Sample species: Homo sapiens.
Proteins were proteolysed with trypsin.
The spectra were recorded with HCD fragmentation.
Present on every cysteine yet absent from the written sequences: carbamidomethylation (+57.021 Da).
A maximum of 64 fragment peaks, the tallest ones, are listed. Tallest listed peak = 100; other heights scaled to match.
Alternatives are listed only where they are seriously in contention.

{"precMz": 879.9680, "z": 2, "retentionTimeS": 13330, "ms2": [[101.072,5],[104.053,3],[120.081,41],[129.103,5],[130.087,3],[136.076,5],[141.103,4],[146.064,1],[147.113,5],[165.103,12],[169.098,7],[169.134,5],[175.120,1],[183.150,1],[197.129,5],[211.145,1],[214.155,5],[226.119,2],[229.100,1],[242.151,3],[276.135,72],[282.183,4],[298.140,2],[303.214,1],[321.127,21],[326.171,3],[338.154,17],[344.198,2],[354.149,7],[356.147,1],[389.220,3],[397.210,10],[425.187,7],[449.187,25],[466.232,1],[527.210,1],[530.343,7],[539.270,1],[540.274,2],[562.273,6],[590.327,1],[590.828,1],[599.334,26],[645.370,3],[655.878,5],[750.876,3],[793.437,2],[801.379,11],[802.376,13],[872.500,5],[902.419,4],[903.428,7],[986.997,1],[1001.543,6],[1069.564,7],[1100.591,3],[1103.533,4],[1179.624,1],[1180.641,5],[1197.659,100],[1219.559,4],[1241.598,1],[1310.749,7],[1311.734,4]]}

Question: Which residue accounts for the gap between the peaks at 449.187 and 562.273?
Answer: The spacing of 113.086 matches leucine or isoleucine (L/I), whose residue mass is 113.084.

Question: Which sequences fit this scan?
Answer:
#1 [Acetyl]-MFQIPVENLDNIRK (near certain)

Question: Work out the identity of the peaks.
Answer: y1+ 147.113, y2+ 303.214, y4+ 530.343, y5+ 645.370, y7+ 872.500, y8+ 1001.543, y10+ 1197.659, y10++ 599.334, y11+ 1310.749, y11++ 655.878, y13++ 793.437, b2+ 321.127, b3+ 449.187, b4+ 562.273, y1-H2O+ 129.103, y1-NH3+ 130.087, y10-NH3+ 1180.641, y10-H2O++ 590.327, y10-NH3++ 590.828, a1+ 146.064, int(PV-CO) 169.134, int(IP-CO) 183.150, int(PV) 197.129, int(IP) 211.145, int(QI-CO) 214.155, int(QI) 242.151, int(FQ) 276.135, int(PVE) 326.171, int(FQI) 389.220, Imm-Q 101.072, Imm-M 104.053, Imm-F 120.081

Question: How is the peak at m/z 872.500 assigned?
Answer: The ion y7+ gives the peak at m/z 872.500; it corresponds to the last 7 residues (NLDNIRK), charge 1+.

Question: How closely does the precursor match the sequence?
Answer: Against the calculated m/z of 879.9640, the error is +4.5 ppm.

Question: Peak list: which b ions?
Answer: b2, b3 and b4.